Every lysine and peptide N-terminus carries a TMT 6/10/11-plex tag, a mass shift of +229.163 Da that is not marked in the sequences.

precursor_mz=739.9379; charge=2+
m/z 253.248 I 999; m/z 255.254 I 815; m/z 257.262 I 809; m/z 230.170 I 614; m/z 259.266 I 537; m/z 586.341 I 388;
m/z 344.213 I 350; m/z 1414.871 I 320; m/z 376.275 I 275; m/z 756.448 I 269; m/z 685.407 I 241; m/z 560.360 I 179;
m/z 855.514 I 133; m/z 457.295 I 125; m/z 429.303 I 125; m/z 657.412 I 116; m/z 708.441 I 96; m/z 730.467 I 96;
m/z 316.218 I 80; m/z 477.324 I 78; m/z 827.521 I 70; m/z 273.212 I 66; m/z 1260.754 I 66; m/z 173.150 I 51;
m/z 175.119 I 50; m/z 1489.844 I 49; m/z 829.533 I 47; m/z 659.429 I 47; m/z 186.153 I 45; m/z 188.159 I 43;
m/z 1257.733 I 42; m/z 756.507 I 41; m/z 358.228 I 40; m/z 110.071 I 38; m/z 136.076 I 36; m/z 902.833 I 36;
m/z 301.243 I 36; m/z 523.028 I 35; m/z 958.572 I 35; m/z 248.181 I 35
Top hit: NIEVAVM[Oxidation]TK
Chance of being right: 99%
Competing matches: none close
Modified residues: oxidation on M7 | Elemental formula: C59[13C]8H117N13[15N]2O19S | Mass error: +2.2 ppm | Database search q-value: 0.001 | Species: Pisum sativum
Fragment assignments:
y1	376.275
y2	477.324
b1	344.213
b2	457.295
b3	586.341
b4	685.407
b5	756.448
b6	855.514
y3-CH4SO	560.360
y4-CH4SO	659.429
y5-CH4SO	730.467
y6-CH4SO	829.533
y7-CH4SO	958.572
a1	316.218
a2	429.303
a4	657.412
a6	827.521
intact tag	230.170

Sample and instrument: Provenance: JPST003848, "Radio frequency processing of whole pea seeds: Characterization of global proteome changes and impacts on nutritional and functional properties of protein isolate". The specimen is from Lathyrus oleraceus subsp. oleraceus. Experimental condition: material: seed protein isolate. The enzyme used for digestion was trypsin. Data acquired on Q Exactive.